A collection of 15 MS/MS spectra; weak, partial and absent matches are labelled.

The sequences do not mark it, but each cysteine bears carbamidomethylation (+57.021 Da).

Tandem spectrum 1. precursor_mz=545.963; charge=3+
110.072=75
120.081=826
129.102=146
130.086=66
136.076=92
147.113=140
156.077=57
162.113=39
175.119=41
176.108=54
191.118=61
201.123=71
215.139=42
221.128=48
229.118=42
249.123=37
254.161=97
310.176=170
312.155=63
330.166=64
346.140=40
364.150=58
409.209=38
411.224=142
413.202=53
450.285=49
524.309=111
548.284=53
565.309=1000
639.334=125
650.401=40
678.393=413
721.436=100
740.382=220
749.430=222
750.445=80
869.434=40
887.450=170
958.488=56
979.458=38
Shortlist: {"RPPVDLAFTDLTYK": 0.99}
Bond coverage: 11 of 13
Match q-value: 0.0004
Residues whose order the peaks leave open: R1-P2, P3-V4
Identified fragments:
110.072=75 (n/a)
120.081=826 (imm F)
129.102=146 (y1-H2O)
130.086=66 (y1-NH3)
136.076=92 (imm Y)
147.113=140 (y1)
156.077=57 (n/a)
162.113=39 (n/a)
175.119=41 (n/a)
176.108=54 (n/a)
191.118=61 (n/a)
201.123=71 (DL-CO internal)
215.139=42 (LT internal)
221.128=48 (FT-CO internal)
229.118=42 (DL internal)
249.123=37 (FT internal)
254.161=97 (b2)
310.176=170 (y2)
312.155=63 (PVD internal)
330.166=64 (TDL internal)
346.140=40 (FTD-H2O internal)
364.150=58 (FTD internal)
409.209=38 (PPVD internal)
411.224=142 (y3)
413.202=53 (n/a)
450.285=49 (b4)
524.309=111 (y4)
548.284=53 (b5-NH3)
565.309=1000 (b5)
639.334=125 (y5)
650.401=40 (a6)
678.393=413 (b6)
721.436=100 (a7)
740.382=220 (y6)
749.430=222 (b7)
750.445=80 (n/a)
869.434=40 (y7-H2O)
887.450=170 (y7)
958.488=56 (y8)
979.458=38 (n/a)

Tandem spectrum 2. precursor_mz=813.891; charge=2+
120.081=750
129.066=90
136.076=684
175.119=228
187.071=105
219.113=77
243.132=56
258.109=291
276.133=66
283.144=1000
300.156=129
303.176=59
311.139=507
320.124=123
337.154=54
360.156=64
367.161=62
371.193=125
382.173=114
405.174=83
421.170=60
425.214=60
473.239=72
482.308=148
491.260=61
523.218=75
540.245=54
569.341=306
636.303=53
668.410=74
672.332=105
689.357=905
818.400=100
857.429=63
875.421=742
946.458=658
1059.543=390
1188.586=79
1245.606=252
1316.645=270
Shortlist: {"YFAGELAGEPTSTQR": 0.99}
Bond coverage: 11 of 14
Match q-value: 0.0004
Residues whose order the peaks leave open: Y1-F2, P10-T11, S12-T13
Identified fragments:
120.081=750 (imm F)
129.066=90 (AG internal)
136.076=684 (imm Y)
175.119=228 (y1)
187.071=105 (GE internal)
219.113=77 (FA internal)
243.132=56 (EL internal)
258.109=291 (AGE internal)
276.133=66 (FAG internal)
283.144=1000 (a2)
300.156=129 (GEL internal)
303.176=59 (y2)
311.139=507 (b2)
320.124=123 (n/a)
337.154=54 (n/a)
360.156=64 (n/a)
367.161=62 (n/a)
371.193=125 (AGEL internal)
382.173=114 (b3)
405.174=83 (FAGE internal)
421.170=60 (n/a)
425.214=60 (n/a)
473.239=72 (n/a)
482.308=148 (n/a)
491.260=61 (y4)
523.218=75 (n/a)
540.245=54 (n/a)
569.341=306 (n/a)
636.303=53 (n/a)
668.410=74 (n/a)
672.332=105 (y6-NH3)
689.357=905 (y6)
818.400=100 (y7)
857.429=63 (n/a)
875.421=742 (y8)
946.458=658 (y9)
1059.543=390 (y10)
1188.586=79 (y11)
1245.606=252 (y12)
1316.645=270 (y13)

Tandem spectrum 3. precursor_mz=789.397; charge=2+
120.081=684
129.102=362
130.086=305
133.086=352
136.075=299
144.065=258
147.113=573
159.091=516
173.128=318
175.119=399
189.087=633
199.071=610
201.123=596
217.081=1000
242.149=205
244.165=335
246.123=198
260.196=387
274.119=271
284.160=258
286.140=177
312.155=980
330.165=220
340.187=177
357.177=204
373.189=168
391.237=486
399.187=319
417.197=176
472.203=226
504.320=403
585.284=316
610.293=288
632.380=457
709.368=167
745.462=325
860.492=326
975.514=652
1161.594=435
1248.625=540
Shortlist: {"DTLSWDDLGALMIK": 0.99}
Bond coverage: 11 of 13
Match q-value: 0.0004
Residues whose order the peaks leave open: D1-T2, G9-A10
Identified fragments:
120.081=684 (n/a)
129.102=362 (y1-H2O)
130.086=305 (y1-NH3)
133.086=352 (n/a)
136.075=299 (n/a)
144.065=258 (n/a)
147.113=573 (y1)
159.091=516 (imm W)
173.128=318 (LS-CO internal)
175.119=399 (n/a)
189.087=633 (a2)
199.071=610 (b2-H2O)
201.123=596 (LS internal)
217.081=1000 (b2)
242.149=205 (LGA internal)
244.165=335 (n/a)
246.123=198 (SW-CO internal)
260.196=387 (y2)
274.119=271 (SW internal)
284.160=258 (n/a)
286.140=177 (DLG internal)
312.155=980 (b3-H2O)
330.165=220 (b3)
340.187=177 (n/a)
357.177=204 (DLGA internal)
373.189=168 (GALM internal)
391.237=486 (y3)
399.187=319 (b4-H2O)
417.197=176 (b4)
472.203=226 (n/a)
504.320=403 (y4)
585.284=316 (n/a)
610.293=288 (n/a)
632.380=457 (y6)
709.368=167 (n/a)
745.462=325 (y7)
860.492=326 (y8)
975.514=652 (y9)
1161.594=435 (y10)
1248.625=540 (y11)

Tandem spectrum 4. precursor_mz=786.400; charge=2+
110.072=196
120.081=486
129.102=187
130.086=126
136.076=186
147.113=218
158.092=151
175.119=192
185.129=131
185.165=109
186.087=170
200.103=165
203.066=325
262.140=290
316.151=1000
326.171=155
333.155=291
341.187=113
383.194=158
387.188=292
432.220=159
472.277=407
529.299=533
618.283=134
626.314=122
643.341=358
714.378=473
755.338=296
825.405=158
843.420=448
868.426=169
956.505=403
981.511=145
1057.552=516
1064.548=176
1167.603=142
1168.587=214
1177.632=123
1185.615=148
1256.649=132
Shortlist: {"SDLAQTLEANGPLDK": 0.99}
Bond coverage: 12 of 14
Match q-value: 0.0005
Residues whose order the peaks leave open: S1-D2, P12-L13
Identified fragments:
110.072=196 (n/a)
120.081=486 (n/a)
129.102=187 (y1-H2O)
130.086=126 (y1-NH3)
136.076=186 (n/a)
147.113=218 (y1)
158.092=151 (AN-CO internal)
175.119=192 (n/a)
185.129=131 (LA internal)
185.165=109 (n/a)
186.087=170 (AN internal)
200.103=165 (AQ internal)
203.066=325 (b2)
262.140=290 (y2)
316.151=1000 (b3)
326.171=155 (PLD internal)
333.155=291 (n/a)
341.187=113 (n/a)
383.194=158 (GPLD internal)
387.188=292 (b4)
432.220=159 (n/a)
472.277=407 (y4)
529.299=533 (y5)
618.283=134 (n/a)
626.314=122 (y6-NH3)
643.341=358 (y6)
714.378=473 (y7)
755.338=296 (n/a)
825.405=158 (y8-H2O)
843.420=448 (y8)
868.426=169 (n/a)
956.505=403 (y9)
981.511=145 (n/a)
1057.552=516 (y10)
1064.548=176 (n/a)
1167.603=142 (y11-H2O)
1168.587=214 (y11-NH3)
1177.632=123 (n/a)
1185.615=148 (y11)
1256.649=132 (y12)

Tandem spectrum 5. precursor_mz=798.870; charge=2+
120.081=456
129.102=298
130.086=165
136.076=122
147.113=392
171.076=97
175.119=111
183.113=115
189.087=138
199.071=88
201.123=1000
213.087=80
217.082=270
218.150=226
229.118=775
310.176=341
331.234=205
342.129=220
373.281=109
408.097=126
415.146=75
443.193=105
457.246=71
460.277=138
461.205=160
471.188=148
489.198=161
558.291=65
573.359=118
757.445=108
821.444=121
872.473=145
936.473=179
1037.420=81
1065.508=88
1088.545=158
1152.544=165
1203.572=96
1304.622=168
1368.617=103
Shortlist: {"VETDSEDTM(ox)LELAK": 0.99}
Bond coverage: 10 of 13
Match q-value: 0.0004
Protein match: NBAS subunit of NRZ tethering complex isoform X2 (LOC118281808, A0A9R0EYA9)
Residues whose order the peaks leave open: V1-E2, T3-D4, T8-M9
Identified fragments:
120.081=456 (n/a)
129.102=298 (y1-H2O)
130.086=165 (y1-NH3)
136.076=122 (n/a)
147.113=392 (y1)
171.076=97 (n/a)
175.119=111 (n/a)
183.113=115 (n/a)
189.087=138 (TD-CO internal)
199.071=88 (TD-H2O internal)
201.123=1000 (a2)
213.087=80 (n/a)
217.082=270 (TD internal)
218.150=226 (y2)
229.118=775 (b2)
310.176=341 (n/a)
331.234=205 (y3)
342.129=220 (n/a)
373.281=109 (n/a)
408.097=126 (n/a)
415.146=75 (n/a)
443.193=105 (n/a)
457.246=71 (n/a)
460.277=138 (y4)
461.205=160 (n/a)
471.188=148 (n/a)
489.198=161 (n/a)
558.291=65 (n/a)
573.359=118 (y5)
757.445=108 (y7-CH4SO)
821.444=121 (y7)
872.473=145 (y8-CH4SO)
936.473=179 (y8)
1037.420=81 (n/a)
1065.508=88 (y9)
1088.545=158 (y10-CH4SO)
1152.544=165 (y10)
1203.572=96 (y11-CH4SO)
1304.622=168 (y12-CH4SO)
1368.617=103 (y12)

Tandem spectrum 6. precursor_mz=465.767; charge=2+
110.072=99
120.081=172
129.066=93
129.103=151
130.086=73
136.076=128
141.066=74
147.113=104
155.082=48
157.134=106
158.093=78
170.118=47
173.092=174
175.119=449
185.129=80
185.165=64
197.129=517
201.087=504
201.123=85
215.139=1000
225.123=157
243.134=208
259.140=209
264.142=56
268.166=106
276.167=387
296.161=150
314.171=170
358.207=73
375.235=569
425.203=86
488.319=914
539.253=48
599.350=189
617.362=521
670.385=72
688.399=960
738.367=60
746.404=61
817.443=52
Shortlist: {"ELAELVTR": 0.99}
Bond coverage: 6 of 7
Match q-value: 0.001
Protein match: SFRICE_016790 (LOC118277087, A0A2H1WSX9)
Residues whose order the peaks leave open: E1-L2
Identified fragments:
110.072=99 (n/a)
120.081=172 (n/a)
129.066=93 (n/a)
129.103=151 (n/a)
130.086=73 (n/a)
136.076=128 (n/a)
141.066=74 (n/a)
147.113=104 (n/a)
155.082=48 (n/a)
157.134=106 (LA-CO internal)
158.093=78 (y1-NH3)
170.118=47 (n/a)
173.092=174 (AE-CO internal)
175.119=449 (y1)
185.129=80 (LA internal)
185.165=64 (n/a)
197.129=517 (n/a)
201.087=504 (AE internal)
201.123=85 (VT internal)
215.139=1000 (a2)
225.123=157 (b2-H2O)
243.134=208 (b2)
259.140=209 (y2-NH3)
264.142=56 (n/a)
268.166=106 (n/a)
276.167=387 (y2)
296.161=150 (b3-H2O)
314.171=170 (b3)
358.207=73 (y3-NH3)
375.235=569 (y3)
425.203=86 (b4-H2O)
488.319=914 (y4)
539.253=48 (n/a)
599.350=189 (y5-H2O)
617.362=521 (y5)
670.385=72 (y6-H2O)
688.399=960 (y6)
738.367=60 (n/a)
746.404=61 (n/a)
817.443=52 (n/a)

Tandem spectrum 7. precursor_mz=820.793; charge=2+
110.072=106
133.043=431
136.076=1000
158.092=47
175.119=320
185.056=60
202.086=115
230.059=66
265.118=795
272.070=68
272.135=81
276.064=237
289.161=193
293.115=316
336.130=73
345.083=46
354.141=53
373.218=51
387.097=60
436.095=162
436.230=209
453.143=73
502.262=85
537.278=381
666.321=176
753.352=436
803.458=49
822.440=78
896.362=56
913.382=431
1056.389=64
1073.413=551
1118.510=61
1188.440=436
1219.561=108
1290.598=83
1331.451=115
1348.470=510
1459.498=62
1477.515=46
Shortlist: {"YECDCCSETFNR": 0.99}
Bond coverage: 11 of 11
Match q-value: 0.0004
Residues whose order the peaks leave open: none
Identified fragments:
110.072=106 (n/a)
133.043=431 (imm C(cam))
136.076=1000 (imm Y)
158.092=47 (y1-NH3)
175.119=320 (y1)
185.056=60 (n/a)
202.086=115 (n/a)
230.059=66 (n/a)
265.118=795 (a2)
272.070=68 (n/a)
272.135=81 (y2-NH3)
276.064=237 (CD internal)
289.161=193 (y2)
293.115=316 (b2)
336.130=73 (n/a)
345.083=46 (n/a)
354.141=53 (n/a)
373.218=51 (n/a)
387.097=60 (n/a)
436.095=162 (CDC internal)
436.230=209 (y3)
453.143=73 (b3)
502.262=85 (n/a)
537.278=381 (y4)
666.321=176 (y5)
753.352=436 (y6)
803.458=49 (n/a)
822.440=78 (n/a)
896.362=56 (y7-NH3)
913.382=431 (y7)
1056.389=64 (y8-NH3)
1073.413=551 (y8)
1118.510=61 (n/a)
1188.440=436 (y9)
1219.561=108 (n/a)
1290.598=83 (n/a)
1331.451=115 (y10-NH3)
1348.470=510 (y10)
1459.498=62 (y11-H2O)
1477.515=46 (y11)

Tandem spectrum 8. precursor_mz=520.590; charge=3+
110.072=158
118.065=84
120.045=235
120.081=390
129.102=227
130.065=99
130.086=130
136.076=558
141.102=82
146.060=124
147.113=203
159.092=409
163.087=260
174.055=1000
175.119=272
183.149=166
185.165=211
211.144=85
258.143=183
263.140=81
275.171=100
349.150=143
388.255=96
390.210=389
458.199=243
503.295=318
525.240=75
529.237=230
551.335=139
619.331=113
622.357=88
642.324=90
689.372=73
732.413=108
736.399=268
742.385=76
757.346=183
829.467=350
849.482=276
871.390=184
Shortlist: {"RDADALDNWITNR": 0.99}
Bond coverage: 8 of 12
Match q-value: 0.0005
Residues whose order the peaks leave open: R1-D4, T11-N12
Identified fragments:
110.072=158 (n/a)
118.065=84 (n/a)
120.045=235 (n/a)
120.081=390 (n/a)
129.102=227 (n/a)
130.065=99 (n/a)
130.086=130 (n/a)
136.076=558 (n/a)
141.102=82 (n/a)
146.060=124 (n/a)
147.113=203 (n/a)
159.092=409 (imm W)
163.087=260 (b3-H2O 2+)
174.055=1000 (n/a)
175.119=272 (y1)
183.149=166 (n/a)
185.165=211 (n/a)
211.144=85 (n/a)
258.143=183 (n/a)
263.140=81 (n/a)
275.171=100 (n/a)
349.150=143 (n/a)
388.255=96 (n/a)
390.210=389 (y3)
458.199=243 (b4)
503.295=318 (y4)
525.240=75 (n/a)
529.237=230 (b5)
551.335=139 (n/a)
619.331=113 (n/a)
622.357=88 (n/a)
642.324=90 (b6)
689.372=73 (y5)
732.413=108 (n/a)
736.399=268 (n/a)
742.385=76 (n/a)
757.346=183 (b7)
829.467=350 (n/a)
849.482=276 (n/a)
871.390=184 (b8)

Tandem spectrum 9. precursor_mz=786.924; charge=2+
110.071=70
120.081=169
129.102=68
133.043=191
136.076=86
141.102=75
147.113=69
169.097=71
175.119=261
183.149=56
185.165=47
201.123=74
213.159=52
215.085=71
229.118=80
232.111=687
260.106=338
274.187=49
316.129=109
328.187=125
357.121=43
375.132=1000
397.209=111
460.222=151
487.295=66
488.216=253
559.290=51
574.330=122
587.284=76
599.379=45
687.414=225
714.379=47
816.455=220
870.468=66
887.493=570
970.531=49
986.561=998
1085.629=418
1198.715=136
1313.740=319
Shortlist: {"CVDLVVAELSNVVR": 0.99}
Bond coverage: 11 of 13
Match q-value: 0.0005
Residues whose order the peaks leave open: C1-V2, N11-V12
Identified fragments:
110.071=70 (n/a)
120.081=169 (n/a)
129.102=68 (n/a)
133.043=191 (a1)
136.076=86 (n/a)
141.102=75 (n/a)
147.113=69 (n/a)
169.097=71 (n/a)
175.119=261 (y1)
183.149=56 (n/a)
185.165=47 (LV-CO internal)
201.123=74 (LS internal)
213.159=52 (LV internal)
215.085=71 (n/a)
229.118=80 (DL internal)
232.111=687 (a2)
260.106=338 (b2)
274.187=49 (y2)
316.129=109 (n/a)
328.187=125 (VDL internal)
357.121=43 (b3-H2O)
375.132=1000 (b3)
397.209=111 (n/a)
460.222=151 (a4)
487.295=66 (y4)
488.216=253 (b4)
559.290=51 (a5)
574.330=122 (y5)
587.284=76 (b5)
599.379=45 (n/a)
687.414=225 (y6)
714.379=47 (n/a)
816.455=220 (y7)
870.468=66 (y8-NH3)
887.493=570 (y8)
970.531=49 (n/a)
986.561=998 (y9)
1085.629=418 (y10)
1198.715=136 (y11)
1313.740=319 (y12)

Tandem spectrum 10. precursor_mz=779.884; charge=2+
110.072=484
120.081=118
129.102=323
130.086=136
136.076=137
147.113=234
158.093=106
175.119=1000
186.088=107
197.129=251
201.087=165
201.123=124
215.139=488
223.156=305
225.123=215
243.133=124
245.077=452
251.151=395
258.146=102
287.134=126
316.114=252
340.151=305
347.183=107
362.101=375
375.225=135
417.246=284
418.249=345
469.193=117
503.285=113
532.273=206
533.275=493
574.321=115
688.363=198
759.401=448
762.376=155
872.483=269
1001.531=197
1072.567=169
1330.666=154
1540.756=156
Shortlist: {"ELDEAEIANAQVEK": 0.99}
Bond coverage: 10 of 13
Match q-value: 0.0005
Residues whose order the peaks leave open: E1-L2, D3-E4, V12-E13
Identified fragments:
110.072=484 (n/a)
120.081=118 (n/a)
129.102=323 (y1-H2O)
130.086=136 (y1-NH3)
136.076=137 (n/a)
147.113=234 (y1)
158.093=106 (n/a)
175.119=1000 (n/a)
186.088=107 (n/a)
197.129=251 (n/a)
201.087=165 (n/a)
201.123=124 (n/a)
215.139=488 (a2)
223.156=305 (n/a)
225.123=215 (b2-H2O)
243.133=124 (b2)
245.077=452 (n/a)
251.151=395 (n/a)
258.146=102 (y2-H2O)
287.134=126 (n/a)
316.114=252 (DEA internal)
340.151=305 (b3-H2O)
347.183=107 (n/a)
362.101=375 (n/a)
375.225=135 (y3)
417.246=284 (n/a)
418.249=345 (n/a)
469.193=117 (b4-H2O)
503.285=113 (y4)
532.273=206 (n/a)
533.275=493 (n/a)
574.321=115 (y5)
688.363=198 (y6)
759.401=448 (y7)
762.376=155 (n/a)
872.483=269 (y8)
1001.531=197 (y9)
1072.567=169 (y10)
1330.666=154 (n/a)
1540.756=156 (n/a)

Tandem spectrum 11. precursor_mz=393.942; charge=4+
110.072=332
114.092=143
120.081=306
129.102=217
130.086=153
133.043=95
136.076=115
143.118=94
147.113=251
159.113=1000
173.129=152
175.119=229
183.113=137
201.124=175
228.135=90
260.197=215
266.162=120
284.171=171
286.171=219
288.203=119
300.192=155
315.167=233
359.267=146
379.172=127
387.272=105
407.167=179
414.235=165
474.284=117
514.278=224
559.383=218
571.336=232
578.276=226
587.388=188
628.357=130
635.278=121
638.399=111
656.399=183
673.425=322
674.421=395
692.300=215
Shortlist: {"SVETGHLDGVFM(ox)HK": 0.60}
Identified fragments:
110.072=332 (imm H)
114.092=143 (n/a)
120.081=306 (imm F)
129.102=217 (y1-H2O)
130.086=153 (y1-NH3)
133.043=95 (n/a)
136.076=115 (n/a)
143.118=94 (n/a)
147.113=251 (y1)
159.113=1000 (a2)
173.129=152 (n/a)
175.119=229 (n/a)
183.113=137 (n/a)
201.124=175 (n/a)
228.135=90 (n/a)
260.197=215 (n/a)
266.162=120 (y2-H2O)
284.171=171 (y2)
286.171=219 (n/a)
288.203=119 (n/a)
300.192=155 (n/a)
315.167=233 (n/a)
359.267=146 (n/a)
379.172=127 (n/a)
387.272=105 (n/a)
407.167=179 (n/a)
414.235=165 (n/a)
474.284=117 (n/a)
514.278=224 (y4-CH4SO)
559.383=218 (n/a)
571.336=232 (n/a)
578.276=226 (y4)
587.388=188 (n/a)
628.357=130 (n/a)
635.278=121 (n/a)
638.399=111 (n/a)
656.399=183 (n/a)
673.425=322 (n/a)
674.421=395 (n/a)
692.300=215 (n/a)

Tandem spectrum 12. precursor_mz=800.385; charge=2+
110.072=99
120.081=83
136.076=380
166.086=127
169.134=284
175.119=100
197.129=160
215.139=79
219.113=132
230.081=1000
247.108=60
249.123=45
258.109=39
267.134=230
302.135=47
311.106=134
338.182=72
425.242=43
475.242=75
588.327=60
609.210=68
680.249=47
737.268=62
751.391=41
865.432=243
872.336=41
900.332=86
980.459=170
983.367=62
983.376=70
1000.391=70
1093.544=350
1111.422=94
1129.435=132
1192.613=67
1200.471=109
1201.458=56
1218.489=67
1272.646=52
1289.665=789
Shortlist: {"YM(ox)PVLDNYLHYR": 0.99}
Bond coverage: 10 of 11
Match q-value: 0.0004
Protein match: Probable oligoribonuclease (LOC118276273, A0A2H1VBG2)
Residues whose order the peaks leave open: Y1-M2
Identified fragments:
110.072=99 (imm H)
120.081=83 (n/a)
136.076=380 (imm Y)
166.086=127 (n/a)
169.134=284 (PV-CO internal)
175.119=100 (y1)
197.129=160 (PV internal)
215.139=79 (n/a)
219.113=132 (n/a)
230.081=1000 (n/a)
247.108=60 (b2-CH4SO)
249.123=45 (n/a)
258.109=39 (n/a)
267.134=230 (n/a)
302.135=47 (n/a)
311.106=134 (b2)
338.182=72 (y2)
425.242=43 (PVLD internal)
475.242=75 (y3)
588.327=60 (y4)
609.210=68 (n/a)
680.249=47 (n/a)
737.268=62 (n/a)
751.391=41 (y5)
865.432=243 (y6)
872.336=41 (n/a)
900.332=86 (n/a)
980.459=170 (y7)
983.367=62 (n/a)
983.376=70 (n/a)
1000.391=70 (n/a)
1093.544=350 (y8)
1111.422=94 (n/a)
1129.435=132 (n/a)
1192.613=67 (y9)
1200.471=109 (n/a)
1201.458=56 (n/a)
1218.489=67 (n/a)
1272.646=52 (y10-NH3)
1289.665=789 (y10)

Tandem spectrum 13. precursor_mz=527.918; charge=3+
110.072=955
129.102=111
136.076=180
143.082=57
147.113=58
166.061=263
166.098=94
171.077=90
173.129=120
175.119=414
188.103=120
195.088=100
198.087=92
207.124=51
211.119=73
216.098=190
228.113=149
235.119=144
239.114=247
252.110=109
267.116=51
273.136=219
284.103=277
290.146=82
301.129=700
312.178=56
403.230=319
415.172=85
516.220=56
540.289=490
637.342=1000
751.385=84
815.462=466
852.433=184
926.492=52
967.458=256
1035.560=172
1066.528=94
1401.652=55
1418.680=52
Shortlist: {"YHNTVDTNPHLDR": 0.99}
Bond coverage: 12 of 12
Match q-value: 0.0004
Residues whose order the peaks leave open: none
Identified fragments:
110.072=955 (imm H)
129.102=111 (n/a)
136.076=180 (imm Y)
143.082=57 (n/a)
147.113=58 (n/a)
166.061=263 (n/a)
166.098=94 (n/a)
171.077=90 (n/a)
173.129=120 (n/a)
175.119=414 (y1)
188.103=120 (NT-CO internal)
195.088=100 (n/a)
198.087=92 (NT-H2O internal)
207.124=51 (PH-CO internal)
211.119=73 (n/a)
216.098=190 (NT internal)
228.113=149 (n/a)
235.119=144 (PH internal)
239.114=247 (n/a)
252.110=109 (HN internal)
267.116=51 (n/a)
273.136=219 (a2)
284.103=277 (n/a)
290.146=82 (y2)
301.129=700 (b2)
312.178=56 (n/a)
403.230=319 (y3)
415.172=85 (b3)
516.220=56 (b4)
540.289=490 (y4)
637.342=1000 (y5)
751.385=84 (y6)
815.462=466 (n/a)
852.433=184 (y7)
926.492=52 (n/a)
967.458=256 (y8)
1035.560=172 (n/a)
1066.528=94 (y9)
1401.652=55 (y12-NH3)
1418.680=52 (y12)

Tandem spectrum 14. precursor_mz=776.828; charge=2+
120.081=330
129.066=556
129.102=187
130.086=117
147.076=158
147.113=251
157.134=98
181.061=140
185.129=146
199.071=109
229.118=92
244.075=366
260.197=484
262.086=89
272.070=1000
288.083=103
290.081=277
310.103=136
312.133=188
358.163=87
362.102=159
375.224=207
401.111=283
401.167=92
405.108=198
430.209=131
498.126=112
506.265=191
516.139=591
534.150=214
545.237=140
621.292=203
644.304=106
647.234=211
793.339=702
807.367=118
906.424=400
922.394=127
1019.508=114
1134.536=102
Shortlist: {"ECEDLLGDDMDLK": 0.99}
Bond coverage: 10 of 12
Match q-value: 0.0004
Residues whose order the peaks leave open: E1-C2, G7-D8
Identified fragments:
120.081=330 (n/a)
129.066=556 (n/a)
129.102=187 (y1-H2O)
130.086=117 (y1-NH3)
147.076=158 (n/a)
147.113=251 (y1)
157.134=98 (n/a)
181.061=140 (n/a)
185.129=146 (n/a)
199.071=109 (n/a)
229.118=92 (DL internal)
244.075=366 (n/a)
260.197=484 (y2)
262.086=89 (a2)
272.070=1000 (b2-H2O)
288.083=103 (GDD internal)
290.081=277 (b2)
310.103=136 (n/a)
312.133=188 (n/a)
358.163=87 (EDL internal)
362.102=159 (DDM internal)
375.224=207 (y3)
401.111=283 (b3-H2O)
401.167=92 (LGDD internal)
405.108=198 (CED internal)
430.209=131 (n/a)
498.126=112 (n/a)
506.265=191 (y4)
516.139=591 (b4-H2O)
534.150=214 (b4)
545.237=140 (n/a)
621.292=203 (y5)
644.304=106 (n/a)
647.234=211 (b5)
793.339=702 (y7)
807.367=118 (n/a)
906.424=400 (y8)
922.394=127 (n/a)
1019.508=114 (y9)
1134.536=102 (y10)

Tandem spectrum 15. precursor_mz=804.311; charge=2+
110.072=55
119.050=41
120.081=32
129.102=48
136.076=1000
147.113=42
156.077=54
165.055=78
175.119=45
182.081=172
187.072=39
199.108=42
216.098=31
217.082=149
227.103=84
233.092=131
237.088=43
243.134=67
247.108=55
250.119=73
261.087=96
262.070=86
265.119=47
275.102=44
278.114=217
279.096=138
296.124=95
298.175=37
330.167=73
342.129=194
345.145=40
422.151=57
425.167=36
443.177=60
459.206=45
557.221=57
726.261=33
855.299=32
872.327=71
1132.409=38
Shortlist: {"YNPEDTNGEEYNY": 0.90}
Bond coverage: 3 of 12
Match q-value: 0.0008
Protein match: U1 small nuclear ribonucleoprotein 70 kDa (LOC118280838, A0A9R0DJN8)
Residues whose order the peaks leave open: Y1-N2, P3-Y11
Identified fragments:
110.072=55 (n/a)
119.050=41 (n/a)
120.081=32 (n/a)
129.102=48 (n/a)
136.076=1000 (imm Y)
147.113=42 (n/a)
156.077=54 (n/a)
165.055=78 (n/a)
175.119=45 (n/a)
182.081=172 (y1)
187.072=39 (GE internal)
199.108=42 (PE-CO internal)
216.098=31 (TN internal)
217.082=149 (DT internal)
227.103=84 (PE internal)
233.092=131 (n/a)
237.088=43 (n/a)
243.134=67 (n/a)
247.108=55 (n/a)
250.119=73 (a2)
261.087=96 (b2-NH3)
262.070=86 (n/a)
265.119=47 (n/a)
275.102=44 (n/a)
278.114=217 (b2)
279.096=138 (y2-NH3)
296.124=95 (y2)
298.175=37 (n/a)
330.167=73 (n/a)
342.129=194 (PED internal)
345.145=40 (n/a)
422.151=57 (n/a)
425.167=36 (n/a)
443.177=60 (PEDT internal)
459.206=45 (n/a)
557.221=57 (PEDTN internal)
726.261=33 (n/a)
855.299=32 (n/a)
872.327=71 (n/a)
1132.409=38 (b10-NH3)

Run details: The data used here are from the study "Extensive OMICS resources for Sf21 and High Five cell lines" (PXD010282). The study covers Spodoptera frugiperda and Trichoplusia ni. For digestion, trypsin was used. Fragments with a clear isotope pattern were recalculated as singly charged ions.